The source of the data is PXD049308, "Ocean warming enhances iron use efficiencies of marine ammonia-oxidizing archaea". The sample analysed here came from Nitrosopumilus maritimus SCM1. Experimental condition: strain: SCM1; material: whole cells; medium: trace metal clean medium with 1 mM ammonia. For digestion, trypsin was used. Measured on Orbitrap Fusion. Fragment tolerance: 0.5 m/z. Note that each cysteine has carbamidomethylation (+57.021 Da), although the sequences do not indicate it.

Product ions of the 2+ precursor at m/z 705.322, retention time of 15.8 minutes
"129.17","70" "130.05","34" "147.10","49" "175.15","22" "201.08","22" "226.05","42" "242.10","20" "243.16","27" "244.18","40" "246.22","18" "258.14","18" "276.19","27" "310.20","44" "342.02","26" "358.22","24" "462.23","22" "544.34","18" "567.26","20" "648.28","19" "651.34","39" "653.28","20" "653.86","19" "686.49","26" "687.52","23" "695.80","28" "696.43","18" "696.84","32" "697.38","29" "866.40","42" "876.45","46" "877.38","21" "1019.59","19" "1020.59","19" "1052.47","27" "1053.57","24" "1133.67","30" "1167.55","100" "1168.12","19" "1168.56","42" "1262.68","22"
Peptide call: NKDWTNPEDYK - 0.99
Formula: C62H88N16O22; Monoisotopic mass: 1408.6259 Da; Protein match: Uncharacterized protein (Nmar_0717, A9A4C4); Taxon: Nitrosopumilus maritimus; Order taken from the database: T5-N6, P7-D9
Interpreted peaks: 147.10 is y1 | 310.20 is y2 | 651.34 is y5 | 866.40 is y7 | 1052.47 is y8 | 1167.55 is y9 | 648.28 is y10²⁺ | 243.16 is b2 | 358.22 is b3 | 544.34 is b4 | 129.17 is y1-H2O | 226.05 is b2-NH3 | 696.43 is precursor-H2O²⁺